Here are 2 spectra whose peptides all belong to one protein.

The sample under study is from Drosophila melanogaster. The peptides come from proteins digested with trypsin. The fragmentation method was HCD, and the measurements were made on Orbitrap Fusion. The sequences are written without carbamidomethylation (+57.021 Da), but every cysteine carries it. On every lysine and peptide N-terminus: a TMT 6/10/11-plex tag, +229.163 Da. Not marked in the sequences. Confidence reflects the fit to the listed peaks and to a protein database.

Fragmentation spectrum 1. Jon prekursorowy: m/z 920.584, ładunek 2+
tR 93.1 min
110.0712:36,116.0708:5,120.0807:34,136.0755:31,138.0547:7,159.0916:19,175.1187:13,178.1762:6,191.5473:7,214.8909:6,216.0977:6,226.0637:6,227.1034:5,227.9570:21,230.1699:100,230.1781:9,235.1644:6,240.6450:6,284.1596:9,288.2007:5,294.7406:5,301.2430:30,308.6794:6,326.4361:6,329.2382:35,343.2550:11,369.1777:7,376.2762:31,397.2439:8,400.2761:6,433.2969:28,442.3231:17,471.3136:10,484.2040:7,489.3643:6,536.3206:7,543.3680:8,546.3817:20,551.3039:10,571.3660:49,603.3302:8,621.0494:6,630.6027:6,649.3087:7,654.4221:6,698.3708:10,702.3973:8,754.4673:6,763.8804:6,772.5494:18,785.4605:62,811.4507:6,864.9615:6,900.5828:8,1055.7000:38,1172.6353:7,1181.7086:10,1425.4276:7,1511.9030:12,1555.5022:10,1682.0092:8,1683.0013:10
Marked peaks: tag ion = 230.1699, b5 = 785.4605, b3 = 571.3660, y8 = 1055.7000, b1 = 329.2382, y1 = 376.2762, a1 = 301.2430, y2 = 433.2969, y3 = 546.3817, y5 = 772.5494, b2 = 442.3231, b9 = 1181.7086, y7-NH3++ = 471.3136, internal PSV = 284.1596, internal PSVL = 397.2439, a3 = 543.3680
Call: VLEVDPSVLILGK
ID confidence: confident, 99%

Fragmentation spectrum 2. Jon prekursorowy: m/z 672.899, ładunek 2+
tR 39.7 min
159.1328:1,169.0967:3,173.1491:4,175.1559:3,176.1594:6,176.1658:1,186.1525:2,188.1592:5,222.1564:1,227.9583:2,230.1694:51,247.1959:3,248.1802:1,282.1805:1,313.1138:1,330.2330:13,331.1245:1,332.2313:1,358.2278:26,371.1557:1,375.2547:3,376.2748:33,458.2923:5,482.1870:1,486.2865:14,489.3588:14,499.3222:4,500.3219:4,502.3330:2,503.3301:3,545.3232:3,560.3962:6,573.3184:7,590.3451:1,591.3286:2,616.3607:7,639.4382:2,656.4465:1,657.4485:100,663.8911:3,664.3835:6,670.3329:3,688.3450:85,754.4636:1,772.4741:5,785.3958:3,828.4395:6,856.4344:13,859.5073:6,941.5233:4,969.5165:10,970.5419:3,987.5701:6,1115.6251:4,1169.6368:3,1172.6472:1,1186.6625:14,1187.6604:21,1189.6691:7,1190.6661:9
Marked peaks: y4 = 657.4485, b4 = 688.3450, tag ion = 230.1694, y1 = 376.2748, b1 = 358.2278, b2 = 486.2865, y2 = 489.3588, b6 = 856.4344, a1 = 330.2330, b7 = 969.5165, b3 = 573.3184, prec-NH3++ = 664.3835, y3 = 560.3962, y6 = 859.5073, a6 = 828.4395, y7 = 987.5701, a2 = 458.2923, y5 = 772.4741, a7 = 941.5233, internal PA = 169.0967, a3 = 545.3232, b5 = 785.3958, y7-NH3 = 970.5419, prec-H2O++ = 663.8911, b4-H2O = 670.3329, y4-H2O = 639.4382, internal QSD = 331.1245, internal PAI = 282.1805, internal SDPA = 371.1557, y5-H2O = 754.4636, internal QSD-H2O = 313.1138
Call: QQSDPAIK
ID confidence: confident, 99%

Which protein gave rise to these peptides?
Cystathionine beta-synthase (Cbs, Q9VRD9).

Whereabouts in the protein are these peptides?
QQSDPAIK (443-450), VLEVDPSVLILGK (471-483).

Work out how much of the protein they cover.
21 of 522 residues, which is 4%.